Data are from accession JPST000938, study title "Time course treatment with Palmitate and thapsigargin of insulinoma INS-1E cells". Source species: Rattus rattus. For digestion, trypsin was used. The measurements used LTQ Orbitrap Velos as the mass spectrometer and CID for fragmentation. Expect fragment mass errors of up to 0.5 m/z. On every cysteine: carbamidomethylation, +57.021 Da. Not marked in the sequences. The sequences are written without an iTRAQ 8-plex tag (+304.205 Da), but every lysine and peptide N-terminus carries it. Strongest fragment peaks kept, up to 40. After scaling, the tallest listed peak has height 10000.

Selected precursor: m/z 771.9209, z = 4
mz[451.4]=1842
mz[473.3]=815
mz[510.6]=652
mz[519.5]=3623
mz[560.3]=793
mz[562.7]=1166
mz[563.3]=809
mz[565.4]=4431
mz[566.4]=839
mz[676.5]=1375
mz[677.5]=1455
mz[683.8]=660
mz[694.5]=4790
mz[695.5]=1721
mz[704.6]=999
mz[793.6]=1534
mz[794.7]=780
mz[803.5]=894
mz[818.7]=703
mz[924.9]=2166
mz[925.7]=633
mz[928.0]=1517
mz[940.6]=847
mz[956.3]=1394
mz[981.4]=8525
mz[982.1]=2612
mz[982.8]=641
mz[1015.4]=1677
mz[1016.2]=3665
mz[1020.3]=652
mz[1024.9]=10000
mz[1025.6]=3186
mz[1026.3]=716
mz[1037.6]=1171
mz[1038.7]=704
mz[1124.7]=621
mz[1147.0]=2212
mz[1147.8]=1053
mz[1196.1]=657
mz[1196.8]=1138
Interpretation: TQAVVDQSDVYTHVLSPFVENK - 0.90
Theoretical neutral mass: 3083.6389 Da | Error: +5.1 ppm | Share of listed intensity explained: 69% | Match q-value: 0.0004 | Observed mass: 3083.654 Da | Order not shown by the fragments: T1-V4, D6-Q7, S8-V14
Identified fragments:
mz[451.4]=1842 [y1]
mz[473.3]=815 [?]
mz[510.6]=652 [?]
mz[519.5]=3623 [y6^2]
mz[560.3]=793 [?]
mz[562.7]=1166 [?]
mz[563.3]=809 [?]
mz[565.4]=4431 [y2]
mz[566.4]=839 [y2 iso1]
mz[676.5]=1375 [a4 or y3-H2O]
mz[677.5]=1455 [y3-NH3]
mz[683.8]=660 [?]
mz[694.5]=4790 [y3]
mz[695.5]=1721 [y3 iso1]
mz[704.6]=999 [b4]
mz[793.6]=1534 [y4]
mz[794.7]=780 [y4 iso1]
mz[803.5]=894 [b5]
mz[818.7]=703 [?]
mz[924.9]=2166 [b14^2]
mz[925.7]=633 [?]
mz[928.0]=1517 [?]
mz[940.6]=847 [y5]
mz[956.3]=1394 [?]
mz[981.4]=8525 [b15^2]
mz[982.1]=2612 [?]
mz[982.8]=641 [?]
mz[1015.4]=1677 [?]
mz[1016.2]=3665 [?]
mz[1020.3]=652 [y15^2]
mz[1024.9]=10000 [b16^2]
mz[1025.6]=3186 [?]
mz[1026.3]=716 [?]
mz[1037.6]=1171 [y6]
mz[1038.7]=704 [y6 iso1]
mz[1124.7]=621 [y7]
mz[1147.0]=2212 [b18^2]
mz[1147.8]=1053 [?]
mz[1196.1]=657 [b19^2]
mz[1196.8]=1138 [?]